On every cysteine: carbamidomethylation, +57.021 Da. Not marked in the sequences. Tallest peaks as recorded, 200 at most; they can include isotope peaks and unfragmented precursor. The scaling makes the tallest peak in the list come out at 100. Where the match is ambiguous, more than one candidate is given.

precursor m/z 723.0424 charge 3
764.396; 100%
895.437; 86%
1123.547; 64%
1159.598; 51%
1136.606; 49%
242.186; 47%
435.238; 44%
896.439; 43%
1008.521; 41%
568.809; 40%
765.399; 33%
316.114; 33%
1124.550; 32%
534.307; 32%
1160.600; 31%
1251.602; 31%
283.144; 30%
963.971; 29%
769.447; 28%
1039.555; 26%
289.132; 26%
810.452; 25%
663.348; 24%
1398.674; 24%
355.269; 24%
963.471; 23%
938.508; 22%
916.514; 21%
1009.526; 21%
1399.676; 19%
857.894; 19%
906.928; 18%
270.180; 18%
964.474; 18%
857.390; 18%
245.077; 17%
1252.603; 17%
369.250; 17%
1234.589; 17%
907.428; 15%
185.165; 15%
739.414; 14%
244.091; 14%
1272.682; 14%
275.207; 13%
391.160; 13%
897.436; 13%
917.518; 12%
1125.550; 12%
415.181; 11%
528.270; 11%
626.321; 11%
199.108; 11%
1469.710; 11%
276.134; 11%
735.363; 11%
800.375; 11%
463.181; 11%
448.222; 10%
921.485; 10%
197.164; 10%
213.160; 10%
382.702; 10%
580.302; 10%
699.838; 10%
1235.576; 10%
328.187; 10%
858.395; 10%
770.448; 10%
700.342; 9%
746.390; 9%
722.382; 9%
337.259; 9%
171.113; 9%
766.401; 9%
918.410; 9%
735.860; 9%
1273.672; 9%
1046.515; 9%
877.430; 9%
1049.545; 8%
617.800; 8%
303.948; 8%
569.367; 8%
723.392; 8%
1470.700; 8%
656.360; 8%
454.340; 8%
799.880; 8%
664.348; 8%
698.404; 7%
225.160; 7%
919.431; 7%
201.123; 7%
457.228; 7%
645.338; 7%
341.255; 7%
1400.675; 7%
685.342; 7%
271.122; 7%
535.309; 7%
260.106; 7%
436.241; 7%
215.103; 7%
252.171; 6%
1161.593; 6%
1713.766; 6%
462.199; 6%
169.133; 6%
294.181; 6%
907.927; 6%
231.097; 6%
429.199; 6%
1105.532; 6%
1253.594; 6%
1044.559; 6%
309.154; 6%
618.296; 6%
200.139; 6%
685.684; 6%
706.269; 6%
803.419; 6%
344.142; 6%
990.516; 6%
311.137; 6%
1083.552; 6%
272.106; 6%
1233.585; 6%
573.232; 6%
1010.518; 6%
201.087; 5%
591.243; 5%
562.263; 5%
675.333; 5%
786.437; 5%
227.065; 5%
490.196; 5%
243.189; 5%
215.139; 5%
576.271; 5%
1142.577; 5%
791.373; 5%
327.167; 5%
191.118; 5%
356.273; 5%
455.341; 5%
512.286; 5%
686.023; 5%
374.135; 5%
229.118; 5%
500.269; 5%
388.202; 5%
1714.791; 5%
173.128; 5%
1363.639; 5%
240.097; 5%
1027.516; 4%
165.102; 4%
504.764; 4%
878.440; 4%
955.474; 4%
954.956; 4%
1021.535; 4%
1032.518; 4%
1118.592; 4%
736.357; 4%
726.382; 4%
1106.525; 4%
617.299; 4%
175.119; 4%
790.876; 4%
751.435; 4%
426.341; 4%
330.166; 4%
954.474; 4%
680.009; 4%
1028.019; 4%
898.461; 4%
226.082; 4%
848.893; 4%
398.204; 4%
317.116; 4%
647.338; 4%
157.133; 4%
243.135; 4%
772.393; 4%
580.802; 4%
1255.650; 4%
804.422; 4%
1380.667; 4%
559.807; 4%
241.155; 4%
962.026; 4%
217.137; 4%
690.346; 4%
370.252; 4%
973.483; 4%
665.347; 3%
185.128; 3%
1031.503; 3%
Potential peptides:
#1 LKLVDEAFQDLMTEVCKK, very strong
Modified residues: only the fixed ones
Elemental formula: C95H159N23O30S2
Mass error: -0.5 ppm
Matched intensity: 70%
Cleavages seen: 16 of 17
Protein match: Myomesin-1 (Myom1, Q62234)
Protein positions: 1423-1440
Organism: Mus musculus
Precursor neutral mass: 2166.105 Da
What each peak is:
mz,ion
169.133,b3-H2O++
185.165,internal LV-CO
201.087,internal EA
201.123,internal DL-CO
213.160,internal LV
215.103,internal VD
225.160,b2-NH3
227.065,internal DE-H2O
229.118,internal DL
231.097,internal TE
242.186,b2
243.189,b2 isotope
244.091,internal QD
245.077,internal DE
260.106,internal VC
275.207,y2
276.134,internal FQ
289.132,internal CK
316.114,internal DEA
317.116,internal DEA isotope
328.187,internal LVD
330.166,internal TEV
337.259,b3-H2O
341.255,internal KLV
344.142,internal VDE
355.269,b3
356.273,b3 isotope
382.702,y6++
388.202,internal VCK
391.160,internal FQD
415.181,internal VDEA
426.341,a4
435.238,y3
436.241,y3 isotope
448.222,y7++
454.340,b4
455.341,b4 isotope
457.228,internal LVDE
462.199,internal AFQD
463.181,internal DEAF
490.196,internal TEVC
504.764,y8++
534.307,y4
535.309,y4 isotope
569.367,b5
580.302,b10++
580.802,b10++ isotope
617.299,y10-H2O++
645.338,y5-H2O
663.348,y5
664.348,y5 isotope
665.347,y5 2nd isotope
698.404,b6
699.838,y11++
700.342,y11++ isotope
735.363,y12++
735.860,y12++ isotope
736.357,y12++ 2nd isotope
746.390,y6-H2O
751.435,b7-H2O
764.396,y6
765.399,y6 isotope
766.401,y6 2nd isotope
769.447,b7
770.448,b7 isotope
790.876,y13-H2O++
791.373,y13-NH3++
799.880,y13++
800.375,y13++ isotope
857.390,y14++
857.894,y14++ isotope
858.395,y14++ 2nd isotope
877.430,y7-H2O
878.440,y7-H2O isotope
895.437,y7
896.439,y7 isotope
897.436,y7 2nd isotope
906.928,y15++
907.428,y15++ isotope
907.927,y15++ 2nd isotope
916.514,b8
917.518,b8 isotope
954.956,y16-NH3++
963.471,y16++
963.971,y16++ isotope
964.474,y16++ 2nd isotope
990.516,y8-H2O
1008.521,y8
1009.526,y8 isotope
1027.516,y17++
1028.019,y17++ isotope
1105.532,y9-H2O
1123.547,y9
1124.550,y9 isotope
1125.550,y9 2nd isotope
1142.577,b10-NH3
1159.598,b10
1160.600,b10 isotope
1161.593,b10 2nd isotope
1233.585,y10-H2O
1234.589,y10-NH3
1251.602,y10
1252.603,y10 isotope
1255.650,b11-NH3
1272.682,b11
1380.667,y11-H2O
1398.674,y11
1399.676,y11 isotope
1400.675,y11 2nd isotope
1469.710,y12
1713.766,y14

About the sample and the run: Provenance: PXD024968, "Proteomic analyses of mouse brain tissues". Sample origin: Mus musculus. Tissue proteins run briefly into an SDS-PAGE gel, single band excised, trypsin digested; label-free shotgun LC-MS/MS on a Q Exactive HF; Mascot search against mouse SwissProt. Peptides were generated by digestion with trypsin. Acquired on Q Exactive HF with HCD.